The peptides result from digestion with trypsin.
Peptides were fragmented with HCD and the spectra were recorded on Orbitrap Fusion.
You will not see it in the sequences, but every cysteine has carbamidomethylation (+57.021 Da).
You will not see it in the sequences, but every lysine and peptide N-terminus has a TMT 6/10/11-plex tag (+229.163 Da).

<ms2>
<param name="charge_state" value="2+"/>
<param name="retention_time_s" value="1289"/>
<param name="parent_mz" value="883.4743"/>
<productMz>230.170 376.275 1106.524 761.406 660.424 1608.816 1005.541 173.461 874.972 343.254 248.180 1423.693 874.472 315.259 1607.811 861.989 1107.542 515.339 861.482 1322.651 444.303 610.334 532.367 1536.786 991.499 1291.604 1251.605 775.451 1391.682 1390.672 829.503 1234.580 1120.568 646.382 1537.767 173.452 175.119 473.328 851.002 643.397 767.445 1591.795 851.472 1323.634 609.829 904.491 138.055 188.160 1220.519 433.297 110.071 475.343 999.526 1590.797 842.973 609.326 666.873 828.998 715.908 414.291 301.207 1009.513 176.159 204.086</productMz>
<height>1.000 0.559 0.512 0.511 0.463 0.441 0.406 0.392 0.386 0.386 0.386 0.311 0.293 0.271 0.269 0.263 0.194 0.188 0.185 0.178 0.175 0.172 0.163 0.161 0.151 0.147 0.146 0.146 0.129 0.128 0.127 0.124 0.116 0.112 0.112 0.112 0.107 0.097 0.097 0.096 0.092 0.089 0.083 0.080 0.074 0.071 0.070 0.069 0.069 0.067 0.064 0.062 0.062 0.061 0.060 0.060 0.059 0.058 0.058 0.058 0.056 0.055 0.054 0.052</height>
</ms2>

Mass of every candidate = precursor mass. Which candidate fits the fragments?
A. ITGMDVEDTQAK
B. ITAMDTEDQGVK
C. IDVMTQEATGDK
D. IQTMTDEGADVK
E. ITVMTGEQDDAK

B fits best.

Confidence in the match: 99%
Assignments: 230.170 cleaved tag, 315.259 a1, 343.254 b1, 376.275 y1, 444.303 b2, 475.343 y2, 515.339 b3, 532.367 y3, 643.397 y4-NH3, 646.382 b4, 660.424 y4, 761.406 b5, 775.451 y5, 874.472 precursor-H2O++, 874.972 precursor-H2O++ iso1, 904.491 y6, 991.499 b7, 1005.541 y7, 1106.524 b8, 1120.568 y8, 1234.580 b9, 1251.605 y9, 1291.604 b10, 1322.651 y10, 1390.672 b11, 1391.682 b11 iso1, 1423.693 y11